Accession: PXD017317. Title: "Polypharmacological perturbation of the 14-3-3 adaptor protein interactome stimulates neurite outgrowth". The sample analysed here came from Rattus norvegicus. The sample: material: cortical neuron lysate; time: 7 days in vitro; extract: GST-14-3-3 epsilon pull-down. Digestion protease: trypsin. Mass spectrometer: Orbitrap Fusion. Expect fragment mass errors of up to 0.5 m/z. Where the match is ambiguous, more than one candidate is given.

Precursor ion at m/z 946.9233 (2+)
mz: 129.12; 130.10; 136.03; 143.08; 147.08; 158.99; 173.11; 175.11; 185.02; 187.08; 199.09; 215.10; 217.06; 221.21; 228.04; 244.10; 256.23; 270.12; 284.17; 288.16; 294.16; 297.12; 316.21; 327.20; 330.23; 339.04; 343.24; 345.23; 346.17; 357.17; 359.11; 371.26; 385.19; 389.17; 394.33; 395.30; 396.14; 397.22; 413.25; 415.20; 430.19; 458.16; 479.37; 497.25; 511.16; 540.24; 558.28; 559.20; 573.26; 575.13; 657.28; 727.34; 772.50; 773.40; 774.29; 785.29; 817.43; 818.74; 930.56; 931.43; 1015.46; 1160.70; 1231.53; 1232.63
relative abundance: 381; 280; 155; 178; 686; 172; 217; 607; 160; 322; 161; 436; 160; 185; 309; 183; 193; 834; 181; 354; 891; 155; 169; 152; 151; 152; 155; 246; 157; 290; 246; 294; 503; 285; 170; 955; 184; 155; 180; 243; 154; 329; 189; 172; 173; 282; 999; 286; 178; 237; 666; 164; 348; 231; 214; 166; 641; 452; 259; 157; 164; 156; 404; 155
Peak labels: {"y2+": 294.16, "y3+": 395.30, "y4+": 558.28, "y5+": 657.28, "y6+": 772.50, "y8+": 1015.46, "y10+": 1231.53, "b2+": 175.11, "b3+": 288.16, "b4+": 389.17, "y1-H2O+": 129.12, "y4-H2O+": 540.24, "b3-H2O+": 270.12, "b4-H2O+": 371.26, "y1+ or a2+": 147.08, "immonium Y": 136.03, "y3+ isotope": 396.14, "y4+ isotope": 559.20, "y10+ isotope": 1232.63}
Best hit: SSLTGSETDNEDVYTFK
Probability correct: 0.99
Modified residues: none; Molecular formula: C80H121N19O34; Backbone bonds with an ion: 10 of 16; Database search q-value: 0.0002; Protein match: GRB2-associated-binding protein 2 (Gab2, Q9EQH1); Location: 277-293; Observed mass: 1891.832 Da; Residues whose order the peaks leave open: G5-E7, T8-D9, N10-E11, F16-K17